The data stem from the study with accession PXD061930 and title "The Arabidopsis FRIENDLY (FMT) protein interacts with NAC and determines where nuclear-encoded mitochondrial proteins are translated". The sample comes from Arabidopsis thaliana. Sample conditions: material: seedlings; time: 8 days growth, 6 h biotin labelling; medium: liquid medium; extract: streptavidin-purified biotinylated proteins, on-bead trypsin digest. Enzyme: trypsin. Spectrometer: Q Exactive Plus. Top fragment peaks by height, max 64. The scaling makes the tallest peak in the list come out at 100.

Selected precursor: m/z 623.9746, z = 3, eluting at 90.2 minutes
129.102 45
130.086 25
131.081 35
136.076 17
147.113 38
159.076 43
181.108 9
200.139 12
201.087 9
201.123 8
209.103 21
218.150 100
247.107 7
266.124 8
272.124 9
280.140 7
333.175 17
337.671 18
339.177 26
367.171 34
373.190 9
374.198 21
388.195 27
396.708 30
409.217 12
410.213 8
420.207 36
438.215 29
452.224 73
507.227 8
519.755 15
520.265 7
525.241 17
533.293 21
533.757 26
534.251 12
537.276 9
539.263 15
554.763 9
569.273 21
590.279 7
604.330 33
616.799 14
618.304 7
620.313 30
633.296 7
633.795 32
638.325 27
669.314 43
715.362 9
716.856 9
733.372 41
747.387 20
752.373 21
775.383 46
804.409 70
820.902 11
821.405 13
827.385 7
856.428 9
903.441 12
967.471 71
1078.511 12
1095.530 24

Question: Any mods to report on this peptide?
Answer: No, none.

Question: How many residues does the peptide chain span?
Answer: It contains 18 residues.

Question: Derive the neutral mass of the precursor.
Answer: Applying (m/z − 1.00728) × 3 yields 1868.902 Da.

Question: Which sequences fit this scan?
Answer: SAAHASLHQYAEALSDAK
ID confidence: confident, 99%

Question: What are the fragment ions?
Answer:
* 147.113 = y1
* 218.150 = y2
* 333.175 = y3
* 420.207 = y4
* 533.293 = y5
* 604.330 = y6
* 733.372 = y7
* 804.409 = y8
* 967.471 = y9
* 1095.530 = y10
* 616.799 = y11++
* 716.856 = y13++
* 752.373 = y14++
* 820.902 = y15++
* 856.428 = y16++
* 159.076 = b2
* 367.171 = b4
* 525.241 = b6
* 638.325 = b7
* 775.383 = b8
* 388.195 = b8++
* 903.441 = b9
* 452.224 = b9++
* 533.757 = b10++
* 569.273 = b11++
* 633.795 = b12++
* 669.314 = b13++
* 129.102 = y1-H2O
* 130.086 = y1-NH3
* 200.139 = y2-H2O
* 201.123 = y2-NH3
* 715.362 = y7-H2O
* 1078.511 = y10-NH3
* 539.263 = y10-H2O++
* 507.227 = b6-H2O
* 620.313 = b7-H2O
* 131.081 = a2
* 339.177 = a4
* 747.387 = a8
* 618.304 = parent-NH3+++
* 181.108 = internal-AH-CO
* 201.087 = internal-AE
* 209.103 = internal-AH
* 266.124 = internal-HQ
* 272.124 = internal-AEA
* 280.140 = internal-AAH
* 409.217 = internal-HASL
* 136.076 = imm Y
* 821.405 = y15++ isotope

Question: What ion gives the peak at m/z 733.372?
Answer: Ion y7 is the peak at m/z 733.372: the last 7 residues (EALSDAK), charge 1+.

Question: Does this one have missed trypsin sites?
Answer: Missed sites: 0.